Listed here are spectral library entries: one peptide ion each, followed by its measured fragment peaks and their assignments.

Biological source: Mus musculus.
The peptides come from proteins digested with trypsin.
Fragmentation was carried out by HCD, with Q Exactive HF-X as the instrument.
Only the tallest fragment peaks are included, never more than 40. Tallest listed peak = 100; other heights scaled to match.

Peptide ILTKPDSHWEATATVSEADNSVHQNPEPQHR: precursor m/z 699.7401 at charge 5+
266.123 <3.0> [int. HQ]
269.148 <11.0> [y4^2+]
270.145 <4.3>
312.178 <3.9> [y2]
328.222 <6.7> [b3]
338.182 <4.6>
360.234 <4.0>
382.196 <4.5> [y6^2+]
440.232 <4.1> [y3]
446.749 <3.5> [b8^2+]
487.298 <4.2>
511.928 <6.4>
537.289 <100.0> [y4]
571.775 <16.1> [y9^2+]
681.346 <27.5> [b12-H2O^2+]
690.352 <26.0> [b12^2+]
767.388 <83.3> [b14-H2O^2+]
776.395 <44.0> [b14^2+]
779.362 <44.0> [y13^2+]
814.880 <65.7> [y14^2+]
877.427 <25.2> [y7]
879.406 <28.3> [y15^2+]
914.410 <23.3> [y16-NH3^2+]
922.918 <66.5> [y16^2+]
1005.483 <19.9> [y8]
1052.476 <4.8>
1078.457 <8.8>
1082.448 <11.3>
1138.511 <3.9>
1142.547 <15.1> [y9]
1153.519 <3.3>
1159.672 <6.5>
1206.542 <3.5>
1207.584 <5.9>
1224.560 <4.4>
1241.618 <3.0> [y10]
1282.559 <3.1>
1307.585 <3.2>
1308.565 <5.9>
1325.599 <3.8>
Estimated probability: 99%